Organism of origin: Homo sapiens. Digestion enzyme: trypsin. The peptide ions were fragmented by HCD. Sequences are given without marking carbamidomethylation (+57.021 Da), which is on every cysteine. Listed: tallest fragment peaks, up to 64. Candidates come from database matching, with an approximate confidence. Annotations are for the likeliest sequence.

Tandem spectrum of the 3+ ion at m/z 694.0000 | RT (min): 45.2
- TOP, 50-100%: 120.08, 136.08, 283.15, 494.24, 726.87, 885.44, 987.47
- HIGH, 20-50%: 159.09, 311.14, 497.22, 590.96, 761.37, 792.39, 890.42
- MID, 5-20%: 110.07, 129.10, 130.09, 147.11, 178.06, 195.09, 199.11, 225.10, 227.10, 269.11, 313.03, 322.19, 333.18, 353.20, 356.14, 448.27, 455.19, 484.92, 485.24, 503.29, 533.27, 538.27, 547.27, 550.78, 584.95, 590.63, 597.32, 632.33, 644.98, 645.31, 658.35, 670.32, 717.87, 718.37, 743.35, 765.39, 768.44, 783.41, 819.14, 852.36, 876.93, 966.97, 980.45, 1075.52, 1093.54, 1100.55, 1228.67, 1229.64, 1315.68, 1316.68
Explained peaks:
* 147.11 = y1 +K
* 333.18 = y3 +GE
* 503.29 = y5 +GL
* 632.33 = y6 +E
* 761.37 = y7 +E
* 890.42 = y8 +E
* 987.47 = y9 +P
* 494.24 = y9^2+
* 1100.55 = y10 +L
* 550.78 = y10^2+
* 1315.68 = y12 +SK
* 658.35 = y12^2+
* 726.87 = y13^2+ +H
* 792.39 = y14^2+ +M
* 885.44 = y15^2+ +W
* 590.63 = y15^3+
* 966.97 = y16^2+ +Y
* 644.98 = y16^3+
* 311.14 = b2 +FY
* 497.22 = b3 +W
* 980.45 = b7
* 1093.54 = b8 +L
* 547.27 = b8^2+
* 129.10 = y1-H2O
* 130.09 = y1-NH3
* 743.35 = y7-H2O
* 485.24 = y9-H2O^2+
* 717.87 = y13-H2O^2+
* 1075.52 = b8-H2O
* 538.27 = b8-H2O^2+
* 283.15 = a2
* 199.11 = PE-CO internal
* 225.10 = HS internal
* 227.10 = PE internal
* 269.11 = MH internal
* 353.20 = HSK internal
* 356.14 = MHS internal
* 455.19 = WMH internal
* 110.07 = Imm-H
* 120.08 = Imm-F
* 136.08 = Imm-Y
* 159.09 = Imm-W
* 590.96 = y15^3+ M+1
* 645.31 = y16^3+ M+1
* 718.37 = y13-H2O^2+ M+1
* 1316.68 = y12 M+1
Plausible peptides:
1. FYWMHSKLPEEEGLGEK (high, 90%)
Modifications: none | Calculated mass: 2078.9772 Da | Residues the ladder does not order: S6-K7, G13-L14, G15-E16